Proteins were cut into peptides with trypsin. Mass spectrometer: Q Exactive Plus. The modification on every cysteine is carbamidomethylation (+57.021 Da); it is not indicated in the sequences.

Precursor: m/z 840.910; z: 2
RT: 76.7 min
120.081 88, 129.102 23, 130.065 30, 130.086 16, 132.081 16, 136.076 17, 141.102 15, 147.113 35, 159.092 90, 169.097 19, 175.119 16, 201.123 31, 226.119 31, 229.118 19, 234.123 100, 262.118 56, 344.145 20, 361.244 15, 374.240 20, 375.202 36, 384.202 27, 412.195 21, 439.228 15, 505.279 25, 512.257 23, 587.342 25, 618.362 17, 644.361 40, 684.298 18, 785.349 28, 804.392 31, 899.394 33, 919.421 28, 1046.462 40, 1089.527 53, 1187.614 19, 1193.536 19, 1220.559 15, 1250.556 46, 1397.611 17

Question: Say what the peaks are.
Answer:
- y(1), 175.119
- y(4), 512.257
- y(6), 684.298
- y(7), 785.349
- y(8), 899.394
- y(9), 1046.462
- y(10), 1193.536
- y(11), 1250.556
- y(12), 1397.611
- GIFG internal, 375.202
- imm(F), 120.081

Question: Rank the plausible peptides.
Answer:
1) LGIFGFFNTGDEHAR (confidence 0.99)